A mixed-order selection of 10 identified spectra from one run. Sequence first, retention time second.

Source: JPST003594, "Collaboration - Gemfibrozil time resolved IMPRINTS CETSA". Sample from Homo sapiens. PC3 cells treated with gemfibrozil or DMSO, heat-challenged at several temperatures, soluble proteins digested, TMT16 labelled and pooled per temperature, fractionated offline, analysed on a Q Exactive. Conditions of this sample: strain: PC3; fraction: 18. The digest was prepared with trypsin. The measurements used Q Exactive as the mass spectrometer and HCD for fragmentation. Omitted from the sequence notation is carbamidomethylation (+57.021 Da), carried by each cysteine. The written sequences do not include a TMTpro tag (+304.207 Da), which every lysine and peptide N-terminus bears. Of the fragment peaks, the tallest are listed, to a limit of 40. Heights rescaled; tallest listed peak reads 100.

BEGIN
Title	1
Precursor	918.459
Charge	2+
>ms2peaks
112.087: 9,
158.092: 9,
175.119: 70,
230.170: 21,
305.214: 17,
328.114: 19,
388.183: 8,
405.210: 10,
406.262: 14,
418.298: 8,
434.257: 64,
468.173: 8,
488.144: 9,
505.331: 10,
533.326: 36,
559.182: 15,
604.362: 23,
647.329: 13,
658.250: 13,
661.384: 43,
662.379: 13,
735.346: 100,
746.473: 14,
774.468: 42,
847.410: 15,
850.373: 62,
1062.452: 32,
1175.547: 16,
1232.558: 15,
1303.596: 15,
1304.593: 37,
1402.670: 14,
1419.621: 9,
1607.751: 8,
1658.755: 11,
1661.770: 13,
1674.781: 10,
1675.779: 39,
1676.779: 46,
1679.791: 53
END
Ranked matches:
* EVAGLPDDCAVTER [0.99]
Marked peaks: 112.087 imm R-NH3, 158.092 y1-NH3, 175.119 y1, 305.214 intact tag, 328.114 internal-PDD, 388.183 y3-NH3, 405.210 y3, 406.262 a1, 434.257 b1, 488.144 internal-PDDC, 505.331 a2, 533.326 b2, 559.182 internal-PDDCA, 604.362 b3, 658.250 internal-PDDCAV, 661.384 b4, 735.346 y6, 746.473 a5, 774.468 b5, 850.373 y7, 1062.452 y9, 1175.547 y10, 1232.558 y11, 1303.596 y12, 1402.670 y13
Elution time: 45.9 minutes

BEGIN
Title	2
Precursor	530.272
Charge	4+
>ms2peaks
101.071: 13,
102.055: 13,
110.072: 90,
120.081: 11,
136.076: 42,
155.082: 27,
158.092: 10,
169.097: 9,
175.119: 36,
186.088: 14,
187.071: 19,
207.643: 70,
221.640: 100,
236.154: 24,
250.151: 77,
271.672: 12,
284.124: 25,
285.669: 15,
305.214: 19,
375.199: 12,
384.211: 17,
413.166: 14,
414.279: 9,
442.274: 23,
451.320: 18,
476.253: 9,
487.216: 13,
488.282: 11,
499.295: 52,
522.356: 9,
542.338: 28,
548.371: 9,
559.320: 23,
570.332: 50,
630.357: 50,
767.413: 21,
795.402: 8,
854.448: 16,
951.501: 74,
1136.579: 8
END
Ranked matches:
* HGAPGEEGQPSHAALAER [0.99]
Marked peaks: 101.071 imm Q, 102.055 imm E, 110.072 imm H, 155.082 internal-PG, 158.092 y1-NH3, 169.097 internal-AP, 175.119 y1, 186.088 internal-GQ, 187.071 internal-GE, 221.640 b1(2+), 250.151 b2(2+), 284.124 internal-PGE, 285.669 b3(2+), 305.214 intact tag, 375.199 y3, 384.211 y7(2+), 413.166 internal-PGEE, 414.279 a1, 442.274 b1, 476.253 y9(2+), 488.282 y4, 499.295 b2, 542.338 a3, 559.320 y5, 570.332 b3, 630.357 y6, 767.413 y7, 854.448 y8, 951.501 y9, 1136.579 y11
Elution time: 23.3 minutes

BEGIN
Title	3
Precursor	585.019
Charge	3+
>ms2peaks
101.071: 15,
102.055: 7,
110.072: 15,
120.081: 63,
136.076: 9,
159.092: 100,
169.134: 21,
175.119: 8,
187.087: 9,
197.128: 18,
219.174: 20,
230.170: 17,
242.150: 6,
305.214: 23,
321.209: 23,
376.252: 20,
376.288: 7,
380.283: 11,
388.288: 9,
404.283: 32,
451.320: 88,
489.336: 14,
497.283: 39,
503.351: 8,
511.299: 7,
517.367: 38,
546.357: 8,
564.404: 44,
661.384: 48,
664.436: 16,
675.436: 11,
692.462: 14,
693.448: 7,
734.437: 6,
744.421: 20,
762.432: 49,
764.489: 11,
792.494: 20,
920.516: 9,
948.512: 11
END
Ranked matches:
* ALGDTWLQIK [0.99]
Marked peaks: 101.071 imm Q, 159.092 imm W, 242.150 internal-LQ, 305.214 intact tag, 376.252 b1, 451.320 y1, 489.336 b2, 546.357 b3, 564.404 y2, 661.384 b4, 675.436 y3-NH3, 692.462 y3, 734.437 a5, 744.421 b5-H2O, 762.432 b5, 920.516 a6, 948.512 b6
Elution time: 63.6 minutes

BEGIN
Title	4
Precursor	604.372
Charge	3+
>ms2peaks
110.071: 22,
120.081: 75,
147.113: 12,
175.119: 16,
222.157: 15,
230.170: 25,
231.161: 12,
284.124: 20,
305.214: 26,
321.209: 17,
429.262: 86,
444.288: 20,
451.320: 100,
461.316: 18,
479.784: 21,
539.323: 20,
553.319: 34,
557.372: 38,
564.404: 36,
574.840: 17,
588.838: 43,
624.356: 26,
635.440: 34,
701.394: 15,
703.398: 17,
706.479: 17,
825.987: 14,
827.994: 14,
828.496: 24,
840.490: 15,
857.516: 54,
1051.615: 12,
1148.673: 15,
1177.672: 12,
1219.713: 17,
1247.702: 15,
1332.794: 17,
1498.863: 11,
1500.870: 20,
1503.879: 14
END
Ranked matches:
* RIPADTFAALK [0.99]
Marked peaks: 120.081 imm F, 231.161 b1(2+), 284.124 internal-PAD, 305.214 intact tag, 429.262 b5(2+), 451.320 y1, 461.316 b1, 479.784 b6(2+), 553.319 b7(2+), 557.372 b2-NH3, 564.404 y2, 588.838 b8(2+), 624.356 b9(2+), 635.440 y3, 706.479 y4, 840.490 b5-NH3, 857.516 b5, 1051.615 y7-H2O, 1219.713 a9, 1247.702 b9, 1332.794 y10-H2O
Elution time: 50.1 minutes

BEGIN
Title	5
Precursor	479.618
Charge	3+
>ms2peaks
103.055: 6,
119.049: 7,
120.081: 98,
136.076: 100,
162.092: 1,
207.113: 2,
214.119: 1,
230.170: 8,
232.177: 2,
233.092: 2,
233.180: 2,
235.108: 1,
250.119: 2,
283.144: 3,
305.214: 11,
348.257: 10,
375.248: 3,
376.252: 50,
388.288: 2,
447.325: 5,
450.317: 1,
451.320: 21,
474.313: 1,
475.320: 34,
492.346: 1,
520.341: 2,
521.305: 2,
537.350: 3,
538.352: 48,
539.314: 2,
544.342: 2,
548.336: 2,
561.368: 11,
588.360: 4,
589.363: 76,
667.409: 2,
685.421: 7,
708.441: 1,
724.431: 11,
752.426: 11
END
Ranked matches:
* AVNYFSK [0.99]
Marked peaks: 120.081 imm F, 136.076 imm Y, 207.113 internal-FS-CO, 214.119 internal-VN, 235.108 internal-FS, 305.214 intact tag, 348.257 a1, 376.252 b1, 447.325 a2, 451.320 y1, 475.320 b2, 520.341 y2-H2O, 538.352 y2, 561.368 a3, 589.363 b3, 667.409 y3-H2O, 685.421 y3, 724.431 a4, 752.426 b4
Elution time: 47.9 minutes

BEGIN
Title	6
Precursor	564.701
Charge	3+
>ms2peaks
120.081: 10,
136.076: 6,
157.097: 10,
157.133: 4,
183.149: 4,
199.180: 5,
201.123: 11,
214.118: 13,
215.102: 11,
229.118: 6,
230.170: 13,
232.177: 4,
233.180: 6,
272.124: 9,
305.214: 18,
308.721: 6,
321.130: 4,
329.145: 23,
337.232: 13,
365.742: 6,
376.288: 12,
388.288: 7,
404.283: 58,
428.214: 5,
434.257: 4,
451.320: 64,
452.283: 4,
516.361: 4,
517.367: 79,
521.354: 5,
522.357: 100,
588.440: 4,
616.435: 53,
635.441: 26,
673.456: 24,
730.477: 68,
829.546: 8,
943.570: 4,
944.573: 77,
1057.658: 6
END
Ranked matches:
* VIVGGVDLLAK [0.99]
Marked peaks: 157.097 internal-VG, 201.123 internal-DL-CO, 214.118 internal-VGG, 215.102 internal-VD, 229.118 internal-DL, 272.124 internal-GVD, 305.214 intact tag, 329.145 internal-GGVD, 376.288 a1, 404.283 b1, 451.320 y1, 517.367 b2, 522.357 y2, 588.440 a3, 616.435 b3, 635.441 y3, 673.456 b4, 730.477 b5, 829.546 b6, 944.573 b7, 1057.658 b8
Elution time: 65.6 minutes

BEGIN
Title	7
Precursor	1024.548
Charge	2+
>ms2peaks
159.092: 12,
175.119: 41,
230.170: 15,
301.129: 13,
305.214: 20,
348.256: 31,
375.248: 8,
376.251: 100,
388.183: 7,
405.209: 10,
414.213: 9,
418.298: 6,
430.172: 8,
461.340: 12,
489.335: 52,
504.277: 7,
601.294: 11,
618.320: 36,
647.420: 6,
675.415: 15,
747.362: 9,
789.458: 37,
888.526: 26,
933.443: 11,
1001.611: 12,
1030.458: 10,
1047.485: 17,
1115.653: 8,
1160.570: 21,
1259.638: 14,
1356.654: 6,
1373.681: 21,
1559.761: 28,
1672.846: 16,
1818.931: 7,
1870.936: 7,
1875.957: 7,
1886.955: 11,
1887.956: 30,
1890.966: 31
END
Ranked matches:
* AIWNVINWENVTER [0.99]
Marked peaks: 159.092 imm W, 175.119 y1, 301.129 internal-WN, 305.214 intact tag, 348.256 a1, 376.251 b1, 388.183 y3-NH3, 405.209 y3, 414.213 internal-IWN, 430.172 internal-NWE, 461.340 a2, 489.335 b2, 504.277 y4, 601.294 y5-NH3, 618.320 y5, 647.420 a3, 675.415 b3, 747.362 y6, 789.458 b4, 888.526 b5, 933.443 y7, 1001.611 b6, 1030.458 y8-NH3, 1047.485 y8, 1115.653 b7, 1160.570 y9, 1259.638 y10, 1356.654 y11-NH3, 1373.681 y11, 1559.761 y12, 1672.846 y13
Elution time: 71.4 minutes

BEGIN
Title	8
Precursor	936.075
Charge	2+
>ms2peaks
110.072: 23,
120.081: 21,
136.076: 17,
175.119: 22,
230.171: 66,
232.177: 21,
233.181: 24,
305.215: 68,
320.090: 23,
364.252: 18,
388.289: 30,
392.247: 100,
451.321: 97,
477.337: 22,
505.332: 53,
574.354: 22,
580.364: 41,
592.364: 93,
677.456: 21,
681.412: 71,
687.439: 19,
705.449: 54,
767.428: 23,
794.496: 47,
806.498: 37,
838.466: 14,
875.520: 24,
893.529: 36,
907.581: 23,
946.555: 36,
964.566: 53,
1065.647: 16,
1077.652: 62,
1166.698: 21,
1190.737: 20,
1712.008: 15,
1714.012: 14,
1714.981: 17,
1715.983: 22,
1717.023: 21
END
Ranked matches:
* SISITSALLTEK [0.99]
Marked peaks: 305.215 intact tag, 364.252 a1, 392.247 b1, 451.321 y1, 477.337 a2, 505.332 b2, 574.354 b3-H2O, 580.364 y2, 592.364 b3, 677.456 a4, 681.412 y3, 687.439 b4-H2O, 705.449 b4, 794.496 y4, 806.498 b5, 875.520 b6-H2O, 893.529 b6, 907.581 y5, 946.555 b7-H2O, 964.566 b7, 1065.647 y7, 1077.652 b8, 1166.698 y8, 1190.737 b9
Elution time: 62.3 minutes

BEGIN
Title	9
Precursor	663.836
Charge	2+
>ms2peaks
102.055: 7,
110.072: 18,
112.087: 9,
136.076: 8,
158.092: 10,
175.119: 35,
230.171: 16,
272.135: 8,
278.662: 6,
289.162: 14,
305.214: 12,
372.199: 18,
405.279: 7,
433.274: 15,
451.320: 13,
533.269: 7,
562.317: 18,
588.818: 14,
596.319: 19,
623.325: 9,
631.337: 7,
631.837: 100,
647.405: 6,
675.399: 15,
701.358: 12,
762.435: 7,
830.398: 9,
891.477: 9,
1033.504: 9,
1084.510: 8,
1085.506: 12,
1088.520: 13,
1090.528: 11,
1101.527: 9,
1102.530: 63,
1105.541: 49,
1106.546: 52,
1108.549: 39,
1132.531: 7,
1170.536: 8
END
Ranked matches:
* QEISEM[Oxidation]NR [0.99]
Marked peaks: 102.055 imm E, 112.087 imm R-NH3, 158.092 y1-NH3, 175.119 y1, 272.135 y2-NH3, 289.162 y2, 305.214 intact tag, 372.199 y3-CH4SO, 405.279 a1, 433.274 b1, 562.317 b2, 631.837 parent-CH4SO(2+), 647.405 a3, 675.399 b3, 701.358 y6-CH4SO, 762.435 b4, 830.398 y7-CH4SO, 891.477 b5
Elution time: 25.0 minutes

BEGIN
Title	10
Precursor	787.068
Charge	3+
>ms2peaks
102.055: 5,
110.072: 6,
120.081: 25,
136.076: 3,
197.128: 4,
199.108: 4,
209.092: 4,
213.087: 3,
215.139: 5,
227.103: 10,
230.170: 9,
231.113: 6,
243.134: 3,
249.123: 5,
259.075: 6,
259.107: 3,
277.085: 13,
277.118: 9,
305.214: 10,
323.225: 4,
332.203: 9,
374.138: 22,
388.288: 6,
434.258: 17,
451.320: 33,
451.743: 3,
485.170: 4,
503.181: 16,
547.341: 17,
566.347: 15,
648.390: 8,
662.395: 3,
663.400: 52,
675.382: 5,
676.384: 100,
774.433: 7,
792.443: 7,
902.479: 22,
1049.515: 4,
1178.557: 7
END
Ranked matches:
* ELEPEM[Oxidation]EFEIEPDK [0.99]
Marked peaks: 102.055 imm E, 120.081 imm F, 199.108 internal-EP-CO, 209.092 internal-EP-H2O, 213.087 internal-PD, 215.139 internal-LE-CO, 227.103 internal-EP, 243.134 internal-LE, 249.123 internal-EF-CO, 259.075 internal-EM[Oxidation]-H2O, 259.107 internal-EF-H2O, 277.085 internal-EM[Oxidation], 277.118 internal-EF, 305.214 intact tag, 332.203 y3(2+), 374.138 internal-PEM[Oxidation], 434.258 b1, 451.320 y1, 503.181 internal-EPEM[Oxidation], 547.341 b2, 566.347 y2, 648.390 a3, 663.400 y3, 676.384 b3, 774.433 y4-H2O, 792.443 y4, 902.479 b5, 1049.515 b6, 1178.557 b7
Elution time: 58.3 minutes